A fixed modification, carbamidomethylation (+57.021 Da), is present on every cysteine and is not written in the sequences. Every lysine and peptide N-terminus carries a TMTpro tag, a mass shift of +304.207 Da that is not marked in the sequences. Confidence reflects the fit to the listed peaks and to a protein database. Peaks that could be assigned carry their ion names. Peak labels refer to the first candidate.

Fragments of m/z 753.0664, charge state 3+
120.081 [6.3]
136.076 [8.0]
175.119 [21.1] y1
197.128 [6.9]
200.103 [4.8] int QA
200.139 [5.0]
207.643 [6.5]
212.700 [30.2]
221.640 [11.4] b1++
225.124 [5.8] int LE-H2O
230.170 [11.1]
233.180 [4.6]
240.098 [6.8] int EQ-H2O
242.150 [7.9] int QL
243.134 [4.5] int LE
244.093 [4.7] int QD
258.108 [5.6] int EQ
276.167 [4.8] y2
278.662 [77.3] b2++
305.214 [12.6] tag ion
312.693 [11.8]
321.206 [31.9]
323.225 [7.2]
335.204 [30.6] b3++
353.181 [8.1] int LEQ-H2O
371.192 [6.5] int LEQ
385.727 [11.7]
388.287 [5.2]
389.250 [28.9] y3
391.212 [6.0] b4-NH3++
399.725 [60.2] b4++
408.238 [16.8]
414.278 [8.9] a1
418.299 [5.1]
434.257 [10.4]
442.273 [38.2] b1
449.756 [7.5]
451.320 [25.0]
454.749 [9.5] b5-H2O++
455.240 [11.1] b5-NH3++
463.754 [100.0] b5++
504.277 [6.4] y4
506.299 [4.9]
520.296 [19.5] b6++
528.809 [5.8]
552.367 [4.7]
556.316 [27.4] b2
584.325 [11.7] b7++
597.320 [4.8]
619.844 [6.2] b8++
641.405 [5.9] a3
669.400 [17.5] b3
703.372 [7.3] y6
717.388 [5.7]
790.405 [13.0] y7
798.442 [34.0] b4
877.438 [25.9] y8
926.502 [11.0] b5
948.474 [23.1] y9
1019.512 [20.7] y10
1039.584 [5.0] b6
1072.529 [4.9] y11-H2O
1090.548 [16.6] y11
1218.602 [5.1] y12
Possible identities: {"HNLEQLQAAASSAQDLTR": "99%"}
Modified residues: only the fixed ones | Calculated monoisotopic mass: 2256.1783 Da | Cleavages seen: 16 of 17 | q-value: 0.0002 | Protein: Probable ATP-dependent RNA helicase DHX34 (Dhx34, A6J8A0) | Location: 775-792 | Organism: Rattus norvegicus | Measured neutral mass: 2256.177 Da | Residues whose order the peaks leave open: A13-Q14

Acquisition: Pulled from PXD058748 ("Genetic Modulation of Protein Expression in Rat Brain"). The biological source of the sample is Rattus norvegicus. Conditions of this sample: material: whole brain. The digesting enzyme was trypsin. Fragment spectra were generated by HCD and measured on Orbitrap Fusion.